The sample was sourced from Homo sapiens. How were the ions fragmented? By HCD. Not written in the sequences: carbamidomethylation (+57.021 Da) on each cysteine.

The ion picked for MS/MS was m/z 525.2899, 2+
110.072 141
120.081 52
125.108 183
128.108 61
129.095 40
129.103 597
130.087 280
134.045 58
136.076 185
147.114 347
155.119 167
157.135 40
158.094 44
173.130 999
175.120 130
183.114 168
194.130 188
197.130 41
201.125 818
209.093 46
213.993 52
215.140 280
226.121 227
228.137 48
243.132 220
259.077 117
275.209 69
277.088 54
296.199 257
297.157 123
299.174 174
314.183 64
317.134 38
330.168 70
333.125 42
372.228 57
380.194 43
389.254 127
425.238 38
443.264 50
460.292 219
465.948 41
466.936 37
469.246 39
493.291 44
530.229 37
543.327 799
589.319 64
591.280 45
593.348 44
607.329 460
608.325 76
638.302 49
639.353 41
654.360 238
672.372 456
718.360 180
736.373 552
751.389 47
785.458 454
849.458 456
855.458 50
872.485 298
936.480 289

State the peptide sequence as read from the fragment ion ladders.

From precursor m/z 525.2899 and charge 2+, the neutral mass comes to 1048.565 Da.

The y ions, taken from the C-terminus, build up from water plus a proton (19.018):
y1 147.114: +128.096 = K
y2 275.209: +128.095 = K
y3 389.254: +114.045 = N
y4 460.292: +71.038 = A
y5 607.329: +147.037 = M(+15.99)
y6 736.373: +129.044 = E
y7 849.458: +113.085 = L/I
y8 936.480: +87.022 = S
From the last y ion to the whole peptide (MH+): 113.09 = L/I

Peptide match LSLEM(+15.99)ANKK; calc. mass 1048.559 Da. The ladders do not distinguish L from I.

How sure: secure
Identified fragments: 129.103 [y1-H2O]; 130.087 [y1-NH3]; 147.114 [y1]; 173.130 [a2]; 183.114 [b2-H2O]; 201.125 [b2]; 259.077 [int. EM(+15.99)-H2O]; 275.209 [y2]; 277.088 [int. EM(+15.99)]; 296.199 [b3-H2O]; 314.183 [int. ANK]; 330.168 [int. SLE]; 333.125 [int. M(+15.99)AN]; 372.228 [y3-NH3]; 389.254 [y3]; 425.238 [b4-H2O]; 443.264 [y4-NH3]; 460.292 [y4]; 493.291 [parent-CH4SO++]; 543.327 [y5-CH4SO]; 607.329 [y5]; 672.372 [y6-CH4SO]; 718.360 [y6-H2O]; 736.373 [y6]; 785.458 [y7-CH4SO]; 849.458 [y7]; 872.485 [y8-CH4SO]; 936.480 [y8]